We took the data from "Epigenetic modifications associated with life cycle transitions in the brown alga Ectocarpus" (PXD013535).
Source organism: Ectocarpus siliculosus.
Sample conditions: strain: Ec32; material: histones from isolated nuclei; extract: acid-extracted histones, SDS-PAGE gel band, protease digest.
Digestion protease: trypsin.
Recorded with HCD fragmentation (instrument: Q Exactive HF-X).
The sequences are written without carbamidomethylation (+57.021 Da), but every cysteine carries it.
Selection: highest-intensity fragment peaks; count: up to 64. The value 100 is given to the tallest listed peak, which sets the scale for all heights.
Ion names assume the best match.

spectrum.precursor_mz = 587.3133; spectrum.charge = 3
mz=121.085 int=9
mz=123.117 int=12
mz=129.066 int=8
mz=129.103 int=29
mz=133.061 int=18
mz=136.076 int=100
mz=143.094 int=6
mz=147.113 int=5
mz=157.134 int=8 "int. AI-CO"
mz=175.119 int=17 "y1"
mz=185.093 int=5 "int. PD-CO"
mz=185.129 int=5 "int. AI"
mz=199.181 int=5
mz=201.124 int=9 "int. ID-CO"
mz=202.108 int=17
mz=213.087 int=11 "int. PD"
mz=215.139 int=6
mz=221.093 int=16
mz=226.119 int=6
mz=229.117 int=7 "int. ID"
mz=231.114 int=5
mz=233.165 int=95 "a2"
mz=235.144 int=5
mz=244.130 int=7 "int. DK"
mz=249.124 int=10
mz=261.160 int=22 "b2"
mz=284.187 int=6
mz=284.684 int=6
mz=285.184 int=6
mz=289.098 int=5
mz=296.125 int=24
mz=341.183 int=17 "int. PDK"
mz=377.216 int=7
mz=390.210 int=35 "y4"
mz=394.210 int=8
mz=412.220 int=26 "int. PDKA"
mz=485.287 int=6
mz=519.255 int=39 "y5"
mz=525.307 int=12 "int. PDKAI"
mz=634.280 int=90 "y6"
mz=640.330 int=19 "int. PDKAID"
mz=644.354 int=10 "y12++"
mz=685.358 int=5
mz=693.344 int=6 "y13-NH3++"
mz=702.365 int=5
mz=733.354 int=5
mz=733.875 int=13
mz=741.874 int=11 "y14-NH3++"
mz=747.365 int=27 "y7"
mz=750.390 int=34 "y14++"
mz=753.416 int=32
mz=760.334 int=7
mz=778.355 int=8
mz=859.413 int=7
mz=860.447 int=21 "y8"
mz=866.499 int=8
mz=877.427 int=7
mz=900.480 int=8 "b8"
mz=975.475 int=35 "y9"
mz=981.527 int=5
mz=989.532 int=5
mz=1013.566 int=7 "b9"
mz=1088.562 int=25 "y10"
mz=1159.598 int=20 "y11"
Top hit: FLPDKAIDLIDEGSAR (99%)
PTMs: none
Molecular formula: C78H126N20O26
Calculated monoisotopic mass: 1758.9152 Da
Share of listed intensity explained: 59%
From protein: ATP-dependent Clp protease ATP-binding subunit clpA homolog (clpC, D1J7B8)
Residues: 412-427
Species: Ectocarpus siliculosus
Residues the ladder does not order: F1-L2, P3-D4, G13-A15